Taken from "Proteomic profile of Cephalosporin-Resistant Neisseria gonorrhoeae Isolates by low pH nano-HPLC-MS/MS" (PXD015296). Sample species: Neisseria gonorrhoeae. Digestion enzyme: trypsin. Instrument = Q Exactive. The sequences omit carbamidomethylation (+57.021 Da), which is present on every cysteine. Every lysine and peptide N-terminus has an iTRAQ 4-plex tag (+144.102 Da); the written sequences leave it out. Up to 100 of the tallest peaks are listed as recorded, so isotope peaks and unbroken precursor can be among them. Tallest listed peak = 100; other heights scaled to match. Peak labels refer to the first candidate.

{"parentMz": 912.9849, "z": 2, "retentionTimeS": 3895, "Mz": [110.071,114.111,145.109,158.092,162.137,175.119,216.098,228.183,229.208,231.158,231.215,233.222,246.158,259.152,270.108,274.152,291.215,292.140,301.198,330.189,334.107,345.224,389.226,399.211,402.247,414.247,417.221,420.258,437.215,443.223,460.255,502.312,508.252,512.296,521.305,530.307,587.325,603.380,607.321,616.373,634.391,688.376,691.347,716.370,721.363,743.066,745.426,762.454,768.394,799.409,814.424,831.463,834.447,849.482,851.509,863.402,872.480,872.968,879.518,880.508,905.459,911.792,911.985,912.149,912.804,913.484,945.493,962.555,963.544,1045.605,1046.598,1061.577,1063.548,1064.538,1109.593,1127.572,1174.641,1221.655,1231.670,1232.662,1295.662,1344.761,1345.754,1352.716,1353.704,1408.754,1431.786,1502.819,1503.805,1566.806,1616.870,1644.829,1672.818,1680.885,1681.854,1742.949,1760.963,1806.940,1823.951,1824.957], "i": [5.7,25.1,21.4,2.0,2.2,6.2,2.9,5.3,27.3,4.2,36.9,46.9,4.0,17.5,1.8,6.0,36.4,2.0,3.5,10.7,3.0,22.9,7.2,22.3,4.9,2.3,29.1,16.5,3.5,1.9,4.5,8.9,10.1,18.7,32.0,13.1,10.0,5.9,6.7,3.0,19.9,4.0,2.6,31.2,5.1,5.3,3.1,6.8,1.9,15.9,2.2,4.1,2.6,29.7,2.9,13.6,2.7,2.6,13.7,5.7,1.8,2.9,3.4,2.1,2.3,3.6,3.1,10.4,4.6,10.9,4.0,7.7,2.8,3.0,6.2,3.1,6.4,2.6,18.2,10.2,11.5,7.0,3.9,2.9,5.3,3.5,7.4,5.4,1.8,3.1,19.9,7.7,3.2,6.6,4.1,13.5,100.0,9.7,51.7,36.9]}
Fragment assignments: 1824.957 precursor, 291.215 y1, 521.305 y3, 716.370 b6, 849.482 y6, 417.221 b3, 114.111 reporter ion, 399.211 b3-18, 145.109 whole tag, 634.391 y4, 512.296 b4-18, 1231.670 y10-64, 259.152 b1, 420.258 y2, 799.409 b7-64, 863.402 b7, 530.307 b4, 1295.662 y10, 1045.605 y8-64, 330.189 b2, 962.555 y7, 587.325 b5, 502.312 a4, 1431.786 y12-64, 389.226 a3, 762.454 y5, 1174.641 y9-64, 1109.593 y8, 1502.819 y13-64, 402.247 y2-18, 231.158 a1, 831.463 y6-18, 688.376 a6, 1408.754 y11, 1566.806 y13, 745.426 y5-17, 616.373 y4-18, 334.107 internal GEM(ox)
Assignment: NASLGEM(ox)ISQLTEK (prob. 0.99)
Formula: C71[13C]6H133N19[15N]2O27S | Theoretical neutral mass: 1823.9542 Da | Error: +0.5 ppm | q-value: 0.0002 | Neutral mass: 1823.955 Da | Stretches of unproven order: none